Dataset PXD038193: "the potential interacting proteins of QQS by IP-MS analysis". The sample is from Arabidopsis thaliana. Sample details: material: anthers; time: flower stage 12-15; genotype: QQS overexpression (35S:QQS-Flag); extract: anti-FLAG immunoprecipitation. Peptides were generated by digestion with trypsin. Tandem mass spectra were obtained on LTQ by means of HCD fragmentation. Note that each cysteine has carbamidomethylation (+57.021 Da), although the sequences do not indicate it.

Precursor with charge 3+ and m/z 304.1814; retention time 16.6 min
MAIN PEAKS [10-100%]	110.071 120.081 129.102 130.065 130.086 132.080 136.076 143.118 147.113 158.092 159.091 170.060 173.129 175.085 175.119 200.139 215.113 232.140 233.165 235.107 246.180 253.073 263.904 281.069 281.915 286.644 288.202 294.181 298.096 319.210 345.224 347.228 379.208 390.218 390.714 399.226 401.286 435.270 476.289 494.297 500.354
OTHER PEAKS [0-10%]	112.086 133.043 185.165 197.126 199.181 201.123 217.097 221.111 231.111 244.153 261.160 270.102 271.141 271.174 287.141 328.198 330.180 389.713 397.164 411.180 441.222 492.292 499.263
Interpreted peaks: 175.119 -> y1 +R, 288.202 -> y2 +L, 401.286 -> y3 +L, 500.354 -> y4 +V, 319.210 -> y5++ +H, 399.226 -> y6++ +C, 411.180 -> b3 +LCH, 158.092 -> y1-NH3, 271.174 -> y2-NH3, 390.714 -> y6-NH3++, 397.164 -> internal CHV, 110.071 -> imm H, 112.086 -> imm R-NH3, 133.043 -> imm C(cam)
Peptide: LCHVLLR [almost certain, 99%]
Mods: only the fixed ones; Molecular formula: C40H71N13O9S; Calculated monoisotopic mass: 909.5218 Da; Error: +0.6 ppm; Precursor neutral mass: 909.522 Da